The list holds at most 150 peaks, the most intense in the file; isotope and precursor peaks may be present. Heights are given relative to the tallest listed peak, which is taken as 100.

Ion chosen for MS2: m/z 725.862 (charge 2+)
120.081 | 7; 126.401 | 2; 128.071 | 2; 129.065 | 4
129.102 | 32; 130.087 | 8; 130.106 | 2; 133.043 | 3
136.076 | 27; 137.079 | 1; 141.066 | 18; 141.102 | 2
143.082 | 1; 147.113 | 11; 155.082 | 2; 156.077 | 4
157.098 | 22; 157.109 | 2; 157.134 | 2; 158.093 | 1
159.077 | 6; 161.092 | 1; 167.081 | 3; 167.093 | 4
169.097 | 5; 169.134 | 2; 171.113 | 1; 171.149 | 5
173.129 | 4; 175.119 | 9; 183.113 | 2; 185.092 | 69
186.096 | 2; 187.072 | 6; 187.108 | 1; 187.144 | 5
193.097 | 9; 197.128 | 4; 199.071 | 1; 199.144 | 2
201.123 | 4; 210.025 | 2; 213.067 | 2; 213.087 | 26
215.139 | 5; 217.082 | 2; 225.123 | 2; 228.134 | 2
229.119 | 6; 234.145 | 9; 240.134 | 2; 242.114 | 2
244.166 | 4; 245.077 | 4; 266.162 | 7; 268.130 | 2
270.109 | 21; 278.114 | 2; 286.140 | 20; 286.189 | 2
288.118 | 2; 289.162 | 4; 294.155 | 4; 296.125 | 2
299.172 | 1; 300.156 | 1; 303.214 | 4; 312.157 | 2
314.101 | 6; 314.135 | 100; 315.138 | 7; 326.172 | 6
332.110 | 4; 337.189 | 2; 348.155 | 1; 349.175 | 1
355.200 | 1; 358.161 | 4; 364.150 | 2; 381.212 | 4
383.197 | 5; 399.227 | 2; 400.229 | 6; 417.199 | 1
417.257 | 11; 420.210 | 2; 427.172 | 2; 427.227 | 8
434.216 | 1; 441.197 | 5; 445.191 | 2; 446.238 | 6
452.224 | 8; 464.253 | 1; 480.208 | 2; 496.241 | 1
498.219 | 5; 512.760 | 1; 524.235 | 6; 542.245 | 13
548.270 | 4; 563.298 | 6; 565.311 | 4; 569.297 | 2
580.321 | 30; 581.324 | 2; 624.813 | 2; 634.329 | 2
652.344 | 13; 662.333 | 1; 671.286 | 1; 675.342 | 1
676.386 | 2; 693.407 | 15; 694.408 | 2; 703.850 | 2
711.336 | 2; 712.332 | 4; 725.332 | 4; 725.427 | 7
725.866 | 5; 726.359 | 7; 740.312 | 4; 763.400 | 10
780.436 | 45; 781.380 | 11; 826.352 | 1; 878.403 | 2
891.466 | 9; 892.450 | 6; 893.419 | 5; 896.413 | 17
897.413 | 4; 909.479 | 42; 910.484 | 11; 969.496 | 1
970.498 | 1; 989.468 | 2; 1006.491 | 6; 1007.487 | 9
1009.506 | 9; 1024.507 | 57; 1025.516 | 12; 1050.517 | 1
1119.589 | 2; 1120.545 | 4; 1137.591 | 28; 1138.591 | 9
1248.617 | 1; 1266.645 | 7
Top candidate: [+26.0157]-TGELDESIYNRK
Confidence in the match: highly likely
Other candidates: none close
PTMs: an acetaldehyde adduct on the N-terminus
Monoisotopic mass: 1449.7100 Da
Backbone bonds with an ion: 11 of 11
Source protein: Sodium/dicarboxylate symporter family protein (TDE_0130, Q73RF9)
Protein's organism: Treponema denticola
Measured neutral mass: 1449.709 Da
Order not fixed by the main ion series: none
Peak assignments:
b1: 128.071
y1-H2O: 129.102
y1-NH3: 130.087
y1-H2O isotope: 130.106
imm. Y: 136.076
imm. Y isotope: 137.079
y1: 147.113
a2: 157.098
internal-GE-CO: 159.077
b2-H2O: 167.081
internal-SI-CO: 173.129
internal-SI-H2O: 183.113
b2: 185.092
b2 isotope: 186.096
internal-GE: 187.072
internal-ES-H2O: 199.071
internal-SI: 201.123
internal-ES: 217.082
internal-LD: 229.119
internal-DE: 245.077
internal-YN: 278.114
a3: 286.140
y2-NH3: 286.189
b3-H2O: 296.125
internal-GEL: 300.156
y2: 303.214
internal-DES-H2O: 314.101
b3: 314.135
b3 isotope: 315.138
internal-DES: 332.110
internal-ELD: 358.161
y3-NH3: 400.229
y3: 417.257
internal-YNR: 434.216
internal-LDES: 445.191
y7-H2O 2+: 446.238
y8 2+: 512.760
b5-H2O: 524.235
b5: 542.245
y4-NH3: 563.298
y9 2+: 569.297
y4: 580.321
y4 isotope: 581.324
y10-H2O 2+: 624.813
y11 2+: 662.333
b6: 671.286
y5: 693.407
y5 isotope: 694.408
p 2+: 725.866
b7-H2O: 740.312
y6: 780.436
y7-H2O: 891.466
y7-NH3: 892.450
y7: 909.479
y7 isotope: 910.484
y8-H2O: 1006.491
y8-NH3: 1007.487
y8: 1024.507
y8 isotope: 1025.516
y9-H2O: 1119.589
y9: 1137.591
y9 isotope: 1138.591
y10-H2O: 1248.617
y10: 1266.645

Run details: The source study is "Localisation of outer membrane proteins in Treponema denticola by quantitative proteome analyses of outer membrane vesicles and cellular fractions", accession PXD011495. The specimen is from Treponema denticola ATCC 35405. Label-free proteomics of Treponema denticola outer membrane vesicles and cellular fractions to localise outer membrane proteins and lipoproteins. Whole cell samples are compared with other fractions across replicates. Recorded for this sample: strain: ATCC 35405. The enzyme used for digestion was trypsin. Instrument used: Q Exactive. Fragmentation used: HCD.